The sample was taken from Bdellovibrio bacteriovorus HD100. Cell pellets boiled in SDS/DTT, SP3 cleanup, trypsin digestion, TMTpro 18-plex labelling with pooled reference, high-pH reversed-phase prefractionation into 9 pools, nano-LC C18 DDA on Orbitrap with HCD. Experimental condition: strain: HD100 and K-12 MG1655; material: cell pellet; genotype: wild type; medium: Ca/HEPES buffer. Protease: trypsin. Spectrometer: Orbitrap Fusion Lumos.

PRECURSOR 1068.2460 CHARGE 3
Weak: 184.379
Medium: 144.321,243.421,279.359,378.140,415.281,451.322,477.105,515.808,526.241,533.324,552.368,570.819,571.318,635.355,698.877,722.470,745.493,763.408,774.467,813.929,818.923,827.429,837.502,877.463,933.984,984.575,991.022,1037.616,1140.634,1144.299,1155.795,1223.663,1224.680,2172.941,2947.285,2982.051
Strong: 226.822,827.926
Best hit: [TMTpro]-DLLQTHQQQQEVNIGESLDGITK[TMTpro] 99%
Molecular formula: C125[13C]14H230N34[15N]4O47 | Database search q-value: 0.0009 | Source protein: Cell division protein FtsA (ftsA, Q6MIG8) | Position in protein: 386-408 | Residues whose order the peaks leave open: D1-L2, L3-Q4, T5-Q7, Q10-E11, V12-N13, I14-E16, S17-L18, G20-I21
Peak labels: 451.322 y1, 552.368 y2, 722.470 y4, 837.502 y5, 1037.616 y7, 533.324 b2, 774.467 b4, 1140.634 b7, 570.819 b7²⁺, 698.877 b9²⁺, 827.429 b11²⁺, 933.984 b13²⁺, 818.923 b11-NH3²⁺, 571.318 b7²⁺ iso1, 827.926 b11²⁺ iso1